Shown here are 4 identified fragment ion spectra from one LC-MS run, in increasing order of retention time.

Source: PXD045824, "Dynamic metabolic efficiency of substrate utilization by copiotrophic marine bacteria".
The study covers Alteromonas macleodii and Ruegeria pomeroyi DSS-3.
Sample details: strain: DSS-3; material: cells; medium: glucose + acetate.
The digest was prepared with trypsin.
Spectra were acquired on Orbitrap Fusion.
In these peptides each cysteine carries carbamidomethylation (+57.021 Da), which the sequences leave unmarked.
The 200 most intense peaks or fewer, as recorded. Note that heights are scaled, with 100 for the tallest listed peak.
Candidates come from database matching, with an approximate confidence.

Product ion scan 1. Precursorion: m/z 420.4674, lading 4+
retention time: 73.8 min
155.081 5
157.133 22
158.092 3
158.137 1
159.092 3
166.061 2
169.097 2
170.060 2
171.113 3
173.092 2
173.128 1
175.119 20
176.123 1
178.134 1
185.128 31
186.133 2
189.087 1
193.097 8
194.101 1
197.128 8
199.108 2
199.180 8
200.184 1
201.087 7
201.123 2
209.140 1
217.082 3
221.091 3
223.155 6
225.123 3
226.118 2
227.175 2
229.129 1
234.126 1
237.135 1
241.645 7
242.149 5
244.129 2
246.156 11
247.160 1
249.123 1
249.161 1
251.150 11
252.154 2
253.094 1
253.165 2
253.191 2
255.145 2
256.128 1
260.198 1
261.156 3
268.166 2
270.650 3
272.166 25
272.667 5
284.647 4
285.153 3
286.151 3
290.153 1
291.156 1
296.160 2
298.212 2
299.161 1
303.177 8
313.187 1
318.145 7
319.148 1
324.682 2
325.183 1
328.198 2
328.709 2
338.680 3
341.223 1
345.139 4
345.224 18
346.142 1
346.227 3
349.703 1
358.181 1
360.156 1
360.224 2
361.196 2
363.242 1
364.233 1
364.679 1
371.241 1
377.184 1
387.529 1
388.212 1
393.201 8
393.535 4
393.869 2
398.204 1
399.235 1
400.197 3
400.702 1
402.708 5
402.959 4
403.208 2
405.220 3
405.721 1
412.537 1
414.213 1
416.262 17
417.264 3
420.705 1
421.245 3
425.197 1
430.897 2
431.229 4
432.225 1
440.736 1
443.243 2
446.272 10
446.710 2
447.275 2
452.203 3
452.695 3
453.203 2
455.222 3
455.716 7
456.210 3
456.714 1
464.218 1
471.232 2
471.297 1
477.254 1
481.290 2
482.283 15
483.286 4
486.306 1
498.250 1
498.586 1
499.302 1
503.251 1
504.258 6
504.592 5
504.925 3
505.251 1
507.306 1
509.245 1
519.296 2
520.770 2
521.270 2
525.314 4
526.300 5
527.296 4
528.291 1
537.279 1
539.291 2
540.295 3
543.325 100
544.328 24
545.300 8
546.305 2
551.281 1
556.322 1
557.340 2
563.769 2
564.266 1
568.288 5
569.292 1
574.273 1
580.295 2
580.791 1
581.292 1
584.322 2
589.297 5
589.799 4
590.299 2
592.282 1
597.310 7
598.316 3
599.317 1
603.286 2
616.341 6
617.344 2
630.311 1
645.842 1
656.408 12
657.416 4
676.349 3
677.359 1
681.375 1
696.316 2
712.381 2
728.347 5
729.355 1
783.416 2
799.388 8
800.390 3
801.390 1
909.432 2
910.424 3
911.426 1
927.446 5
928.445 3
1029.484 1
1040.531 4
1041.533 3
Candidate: APGYLHLQAMDHVAR
Confidence: 99%
Next best: none in contention
Modified residues: none | Molecular formula: C74H115N23O20S | Theoretical neutral mass: 1677.8409 Da | Mass error: -0.3 ppm | Matched intensity: 32% | Protein match: NADH-quinone oxidoreductase subunit D (nuoD, Q5LPR7) | Location: 368-382 | Taxon: Ruegeria pomeroyi | Neutral mass: 1677.840 Da | Residues the ladder does not order: none
Fragment assignments: 175.12 y1+; 345.22 y3+; 482.28 y4+; 246.16 y2+; 799.39 y7+; 393.20 y10+++; 455.72 y8-NH3++; 597.31 y5+; 318.15 int. PGY; 241.65 y4++; 504.26 y13+++; 504.59 y13+++ iso1; 927.45 y8+; 402.71 y14++++; 589.30 y10++; 728.35 y6+; 568.29 int. PGYLH; 431.23 int. PGYL; 1040.53 y9+; 527.30 int. YLHL; 393.54 y10+++ iso1; 589.80 y10++ iso1; 402.96 y14++++ iso1; 483.29 y4+ iso1; 800.39 y7+ iso1; 504.93 y13+++ iso2; 455.22 y8-H2O++; 1041.53 y9+ iso1; 158.09 y1-NH3+; 928.45 y8+ iso1; 400.20 y7++; 598.32 y5+ iso1; 346.23 y3+ iso1; 910.42 y8-NH3+; 430.90 y11+++; 471.23 int. GYLH; 520.77 y9++; 403.21 y14++++ iso2; 169.10 b2+; 393.87 y10+++ iso2; 328.20 y3-NH3+; 226.12 b3+; 909.43 y8-H2O+; 521.27 y9++ iso1; 590.30 y10++ iso2; 580.30 y10-H2O++; 645.84 y11++; 681.38 int. PGYLHL; 440.74 b8++; 229.13 y2-NH3+; 299.16 y5++; 569.29 int. PGYLH iso1; 599.32 y5+ iso2; 801.39 y7+ iso2; 290.15 y5-H2O++; 364.68 y6++; 176.12 y1+ iso1; 400.70 y7++ iso1; 729.36 y6+ iso1; 247.16 y2+ iso1; 911.43 y8-NH3+ iso1; 414.21 int. YLH; 432.23 b8-NH3++; 319.15 int. PGY iso1; 313.19 int. LQA; 364.23 int. LHL

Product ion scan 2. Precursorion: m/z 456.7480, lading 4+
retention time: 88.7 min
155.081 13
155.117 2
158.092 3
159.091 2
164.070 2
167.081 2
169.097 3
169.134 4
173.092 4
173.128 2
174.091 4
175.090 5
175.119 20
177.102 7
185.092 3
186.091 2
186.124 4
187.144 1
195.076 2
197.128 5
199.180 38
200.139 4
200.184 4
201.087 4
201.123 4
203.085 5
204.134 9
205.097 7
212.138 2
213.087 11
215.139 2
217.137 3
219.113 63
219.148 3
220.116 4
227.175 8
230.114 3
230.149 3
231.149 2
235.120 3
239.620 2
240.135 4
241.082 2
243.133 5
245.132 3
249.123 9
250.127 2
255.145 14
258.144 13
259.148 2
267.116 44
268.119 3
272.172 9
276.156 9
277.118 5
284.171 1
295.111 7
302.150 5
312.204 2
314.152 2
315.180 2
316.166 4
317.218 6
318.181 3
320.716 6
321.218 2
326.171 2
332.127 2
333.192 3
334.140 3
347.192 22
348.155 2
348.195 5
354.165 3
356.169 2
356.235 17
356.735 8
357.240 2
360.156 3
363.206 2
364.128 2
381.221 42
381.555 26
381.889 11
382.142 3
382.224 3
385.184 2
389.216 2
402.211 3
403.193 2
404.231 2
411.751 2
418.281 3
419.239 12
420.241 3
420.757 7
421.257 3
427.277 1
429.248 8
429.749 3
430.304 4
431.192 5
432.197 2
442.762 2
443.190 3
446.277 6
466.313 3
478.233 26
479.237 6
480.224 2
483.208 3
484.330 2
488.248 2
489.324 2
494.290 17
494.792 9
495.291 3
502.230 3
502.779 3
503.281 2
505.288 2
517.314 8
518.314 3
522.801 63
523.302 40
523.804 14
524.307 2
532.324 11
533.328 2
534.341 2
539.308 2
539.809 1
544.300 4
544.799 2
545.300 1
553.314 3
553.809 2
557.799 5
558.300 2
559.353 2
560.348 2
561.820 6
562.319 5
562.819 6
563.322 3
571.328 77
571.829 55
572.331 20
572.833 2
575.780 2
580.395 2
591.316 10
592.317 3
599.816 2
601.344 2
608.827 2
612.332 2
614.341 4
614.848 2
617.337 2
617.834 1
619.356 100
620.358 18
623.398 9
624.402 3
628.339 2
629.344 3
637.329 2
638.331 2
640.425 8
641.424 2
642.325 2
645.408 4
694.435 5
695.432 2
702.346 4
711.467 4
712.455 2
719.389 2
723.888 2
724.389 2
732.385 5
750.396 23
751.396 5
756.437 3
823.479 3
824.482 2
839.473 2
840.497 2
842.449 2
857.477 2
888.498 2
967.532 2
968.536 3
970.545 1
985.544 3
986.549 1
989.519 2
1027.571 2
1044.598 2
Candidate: KGFIAKPDFTQIMAEK
Confidence: 90%
Next best: none in contention
Modified residues: none | Molecular formula: C84H134N20O23S | Theoretical neutral mass: 1822.9651 Da | Mass error: -1.2 ppm | Matched intensity: 13% | Protein match: Metallo-beta-lactamase family protein (SPO3036, Q5LP16) | Location: 64-79 | Taxon: Ruegeria pomeroyi | Neutral mass: 1822.963 Da | Residues the ladder does not order: K1-G2, P7-D8, T10-Q11, E15-K16
Fragment assignments: 478.23 y4+; 347.19 y3+; 258.14 y2-H2O+; 591.32 y5+; 276.16 y2+; 429.25 b8++; 517.31 b5+; 446.28 b4+; 479.24 y4+ iso1; 348.20 y3+ iso1; 645.41 b6+; 702.35 y6-NH3+; 316.17 b3-NH3+; 186.12 b2+; 544.30 b10-H2O++; 418.28 a4+; 333.19 b3+; 592.32 y5+ iso1; 169.10 b2-NH3+; 502.78 b9++; 518.31 b5+ iso1; 158.09 b3-H2O++; 429.75 b8++ iso1; 617.34 b11++; 608.83 b11-NH3++; 544.80 b10-H2O++ iso1; 259.15 y2-H2O+ iso1; 503.28 b9++ iso1; 839.47 b8-H2O+; 239.62 y4++; 315.18 b3-H2O+; 617.83 b11++ iso1; 545.30 b10-H2O++ iso2

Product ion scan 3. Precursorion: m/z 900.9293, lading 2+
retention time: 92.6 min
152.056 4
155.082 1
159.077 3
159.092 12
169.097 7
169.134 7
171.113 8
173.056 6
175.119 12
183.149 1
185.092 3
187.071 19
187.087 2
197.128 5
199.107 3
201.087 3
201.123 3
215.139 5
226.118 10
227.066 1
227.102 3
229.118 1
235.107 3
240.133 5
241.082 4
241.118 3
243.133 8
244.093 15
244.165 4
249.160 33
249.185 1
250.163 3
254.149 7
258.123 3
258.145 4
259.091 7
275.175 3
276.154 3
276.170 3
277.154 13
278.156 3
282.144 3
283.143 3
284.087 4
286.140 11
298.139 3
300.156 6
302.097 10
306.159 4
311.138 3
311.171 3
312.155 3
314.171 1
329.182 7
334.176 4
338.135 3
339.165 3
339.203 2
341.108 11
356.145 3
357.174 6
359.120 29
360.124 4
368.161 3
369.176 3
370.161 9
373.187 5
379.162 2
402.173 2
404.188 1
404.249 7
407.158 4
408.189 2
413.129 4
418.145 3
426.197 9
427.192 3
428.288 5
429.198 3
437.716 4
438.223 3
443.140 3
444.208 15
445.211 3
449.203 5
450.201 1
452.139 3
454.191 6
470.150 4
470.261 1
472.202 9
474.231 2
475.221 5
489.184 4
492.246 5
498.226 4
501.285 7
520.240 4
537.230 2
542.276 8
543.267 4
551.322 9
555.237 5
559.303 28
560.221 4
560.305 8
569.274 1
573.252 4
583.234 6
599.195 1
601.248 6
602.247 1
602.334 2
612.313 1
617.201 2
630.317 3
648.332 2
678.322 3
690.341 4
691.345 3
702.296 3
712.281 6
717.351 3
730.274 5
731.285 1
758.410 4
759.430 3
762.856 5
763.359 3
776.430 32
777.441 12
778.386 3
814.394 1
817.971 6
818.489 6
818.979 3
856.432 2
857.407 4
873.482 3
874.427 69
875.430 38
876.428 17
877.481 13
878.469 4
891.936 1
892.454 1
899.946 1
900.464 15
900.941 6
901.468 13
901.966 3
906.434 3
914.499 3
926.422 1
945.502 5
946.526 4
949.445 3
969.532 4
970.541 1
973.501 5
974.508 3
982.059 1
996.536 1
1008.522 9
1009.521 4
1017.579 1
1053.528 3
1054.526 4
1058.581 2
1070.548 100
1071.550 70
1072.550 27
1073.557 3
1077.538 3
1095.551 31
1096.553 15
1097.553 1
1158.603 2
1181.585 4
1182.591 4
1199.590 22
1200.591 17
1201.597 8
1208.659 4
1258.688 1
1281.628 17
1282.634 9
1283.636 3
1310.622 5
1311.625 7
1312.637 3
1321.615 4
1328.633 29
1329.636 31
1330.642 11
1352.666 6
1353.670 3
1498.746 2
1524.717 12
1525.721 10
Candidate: YLGDAWSMTPQFKEK
Confidence: 90%
Next best: none in contention
Modified residues: none | Molecular formula: C83H121N19O24S | Theoretical neutral mass: 1799.8553 Da | Mass error: -6.2 ppm | Matched intensity: 23% | Protein match: Glutamate dehydrogenase (SPO1743, Q5LSM4) | Location: 402-416 | Taxon: Ruegeria pomeroyi | Neutral mass: 1799.844 Da | Residues the ladder does not order: Y1-L2, P10-Q11, E14-K15
Fragment assignments: 249.16 a2+; 776.43 y6+; 1095.55 y9+; 1281.63 y10+; 1096.55 y9+ iso1; 244.09 int. GDA; 877.48 y7+; 277.15 b2+; 1524.72 y13+; 159.09 imm. W; 286.14 int. LGD; 1525.72 y13+ iso1; 1008.52 y8+; 1282.63 y10+ iso1; 551.32 y4+; 501.29 int. PQFK; 404.25 y3+; 1352.67 y11+; 357.17 int. LGDA; 492.25 a5+; 762.86 y13++; 373.19 int. PQF; 449.20 b4+; 334.18 b3+; 1009.52 y8+ iso1; 258.15 y2-H2O+; 520.24 b5+; 1077.54 y9-H2O+; 763.36 y13++ iso1; 1353.67 y11+ iso1; 276.15 y2+; 250.16 a2+ iso1; 1283.64 y10+ iso2; 278.16 b2+ iso1; 1097.55 y9+ iso2; 891.94 precursor-H2O++
Likely also present: DGEGIEEPVPSMPGVMR [z=2] - 173.06 b2+; 175.12 y1+; 302.10 b3+; 306.16 y2+; 359.12 b4+; 472.20 b5+; 559.30 y5+; 601.25 b6+; 690.34 y6+; 874.43 y8+; 973.50 y9+; 1070.55 y10+; 1199.59 y11+; 1328.63 y12+; 1498.75 y14+

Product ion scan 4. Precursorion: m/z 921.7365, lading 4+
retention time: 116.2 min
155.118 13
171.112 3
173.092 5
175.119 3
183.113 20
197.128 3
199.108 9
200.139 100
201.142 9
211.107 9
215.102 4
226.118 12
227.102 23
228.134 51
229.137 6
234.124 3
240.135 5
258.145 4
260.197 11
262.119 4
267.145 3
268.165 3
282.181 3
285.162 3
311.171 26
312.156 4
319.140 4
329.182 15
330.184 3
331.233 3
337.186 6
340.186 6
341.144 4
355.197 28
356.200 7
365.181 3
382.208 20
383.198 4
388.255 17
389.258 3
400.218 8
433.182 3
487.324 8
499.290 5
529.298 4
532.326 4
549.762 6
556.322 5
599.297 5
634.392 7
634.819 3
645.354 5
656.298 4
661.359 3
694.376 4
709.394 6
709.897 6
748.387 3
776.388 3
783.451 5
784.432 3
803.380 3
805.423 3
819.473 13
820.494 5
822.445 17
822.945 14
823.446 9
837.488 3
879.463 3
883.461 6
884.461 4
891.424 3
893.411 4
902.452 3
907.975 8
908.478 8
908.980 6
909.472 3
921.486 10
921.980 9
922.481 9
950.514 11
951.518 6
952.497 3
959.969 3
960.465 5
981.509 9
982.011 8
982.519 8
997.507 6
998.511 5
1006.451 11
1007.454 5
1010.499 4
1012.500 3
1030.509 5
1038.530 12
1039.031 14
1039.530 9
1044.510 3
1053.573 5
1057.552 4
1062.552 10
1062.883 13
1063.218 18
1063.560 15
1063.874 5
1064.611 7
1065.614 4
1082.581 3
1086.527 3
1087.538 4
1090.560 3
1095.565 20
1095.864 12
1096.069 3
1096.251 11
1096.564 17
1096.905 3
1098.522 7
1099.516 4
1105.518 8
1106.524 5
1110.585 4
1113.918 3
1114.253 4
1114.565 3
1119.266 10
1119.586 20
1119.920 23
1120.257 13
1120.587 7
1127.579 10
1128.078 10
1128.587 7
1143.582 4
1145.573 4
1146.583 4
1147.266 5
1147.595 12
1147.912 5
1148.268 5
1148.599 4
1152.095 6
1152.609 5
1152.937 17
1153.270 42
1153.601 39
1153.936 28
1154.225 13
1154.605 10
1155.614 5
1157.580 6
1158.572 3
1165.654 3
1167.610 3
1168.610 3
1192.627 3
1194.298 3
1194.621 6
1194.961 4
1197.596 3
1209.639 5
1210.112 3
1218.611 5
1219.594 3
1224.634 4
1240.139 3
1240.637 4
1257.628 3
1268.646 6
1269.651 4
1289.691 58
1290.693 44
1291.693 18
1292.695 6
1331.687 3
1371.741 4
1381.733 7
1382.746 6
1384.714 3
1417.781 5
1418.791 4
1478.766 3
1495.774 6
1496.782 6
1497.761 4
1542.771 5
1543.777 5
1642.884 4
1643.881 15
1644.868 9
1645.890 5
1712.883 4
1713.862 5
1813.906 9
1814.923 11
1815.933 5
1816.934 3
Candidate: NLTAVGARPLATTDNLNFGNPEKPEIMGQFVGAIK
Confidence: 99%
Next best: none in contention
Modified residues: none | Molecular formula: C163H263N45O50S | Theoretical neutral mass: 3682.9141 Da | Mass error: +0.8 ppm | Matched intensity: 61% | Protein match: Phosphoribosylformylglycinamidine synthase subunit PurL (purL, Q5LS98) | Location: 475-509 | Taxon: Ruegeria pomeroyi | Neutral mass: 3682.917 Da | Residues the ladder does not order: N1-L2, G6-R8, P9-A11, T12-D14, P21-E22, E25-I26, G28-Q29, I34-K35
Fragment assignments: 200.14 a2+; 1289.69 y12+; 228.13 b2+; 1290.69 y12+ iso1; 1153.27 y33+++ iso1; 1153.60 y33+++ iso2; 355.20 int. PEK; 1153.94 y33+++ iso3; 311.17 b3-H2O+; 227.10 int. PE; 1095.57 y31+++; 382.21 b4-H2O+; 1291.69 y12+ iso2; 1063.22 y30+++ iso2; 1152.94 y33+++; 388.26 y4+; 822.45 y15++; 329.18 b3+; 1063.56 y30+++ iso3; 1643.88 y15+; 1039.03 y19++ iso1; 822.95 y15++ iso1; 819.47 y8+; 1062.88 y30+++ iso1; 1038.53 y19++; 950.51 y9+; 260.20 y2+; 1062.55 y30+++; 211.11 b2-NH3+; 1039.53 y19++ iso2; 199.11 int. PE-CO; 201.14 a2+ iso1; 981.51 y18++; 823.45 y15++ iso2; 908.48 y17++ iso1; 907.98 y17++; 982.52 y18++ iso2; 982.01 y18++ iso1; 400.22 b4+; 487.32 y5+; 1381.73 b14+; 634.39 y6+; 1064.61 b11+; 356.20 int. PEK iso1; 337.19 int. PEK-H2O; 908.98 y17++ iso2; 709.90 y13++ iso1; 1152.10 y21++; 1496.78 b15+ iso1; 340.19 int. PEI; 951.52 y9+ iso1; 1495.77 b15+; 1292.70 y12+ iso3; 709.39 y13++; 1382.75 b14+ iso1; 229.14 b2+ iso1; 173.09 int. TA; 240.14 int. EK-H2O; 783.45 b8+; 499.29 b5+; 1417.78 y13+; 645.35 y12++; 694.38 int. PEKPEI; 1143.58 y21-NH3++; 1418.79 y13+ iso1; 262.12 int. NF; 341.14 int. NPE; 319.14 int. NFG; 312.16 b3-NH3+; 1065.61 b11+ iso1; 1712.88 b33++; 258.15 int. EK; 1192.63 y11+; 879.46 y16++; 331.23 y3+; 234.12 int. NF-CO; 433.18 int. NFGN; 282.18 int. PLA; 389.26 y4+ iso1; 1478.77 b15-NH3+; 171.11 int. AV; 330.18 b3+ iso1
Likely also present: VDAPQPDIGPDKSLLLVDDDEPFLR [z=3] - 175.12 y1+; 215.10 b2+; 532.33 y4+; 776.39 y6+; 891.42 y7+; 1006.45 y8+; 1105.52 b11+; 1331.69 y11+